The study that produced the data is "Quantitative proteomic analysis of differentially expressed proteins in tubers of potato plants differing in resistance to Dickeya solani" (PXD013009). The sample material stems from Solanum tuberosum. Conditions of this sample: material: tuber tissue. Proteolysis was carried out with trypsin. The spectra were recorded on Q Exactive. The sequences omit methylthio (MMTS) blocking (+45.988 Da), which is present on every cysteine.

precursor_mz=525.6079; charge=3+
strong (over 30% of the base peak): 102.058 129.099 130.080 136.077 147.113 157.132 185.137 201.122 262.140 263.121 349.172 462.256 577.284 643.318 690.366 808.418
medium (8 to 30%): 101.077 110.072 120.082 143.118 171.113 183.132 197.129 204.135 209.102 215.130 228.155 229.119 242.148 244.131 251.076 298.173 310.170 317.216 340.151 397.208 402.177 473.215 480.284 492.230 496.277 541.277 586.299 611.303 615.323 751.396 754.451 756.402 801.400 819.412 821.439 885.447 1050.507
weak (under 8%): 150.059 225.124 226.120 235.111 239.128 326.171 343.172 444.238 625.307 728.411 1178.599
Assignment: YTHALGLELDLSDK, almost certain, 99%
PTMs: none
Precursor mass error: +2.0 ppm
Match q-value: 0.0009
Precursor neutral mass: 1573.802 Da
Annotated peaks: {"110.072": "immonium H", "136.077": "immonium Y", "147.113": "y1", "244.131": "y2-H2O", "262.140": "y2", "349.172": "y3", "402.177": "b3", "462.256": "y4", "473.215": "b4", "577.284": "y5", "586.299": "b5", "615.323": "a6", "625.307": "b6-H2O", "643.318": "b6", "690.366": "y6", "728.411": "a7", "756.402": "b7", "801.400": "y7-H2O", "819.412": "y7", "885.447": "b8"}
Further peaks fit a co-eluting peptide: GALGGDVYLGK, 2+, precursor 525.29. Ions: y2 204.135, b3 242.148, y3 317.216, y4 480.284, y7 751.396, y8 808.418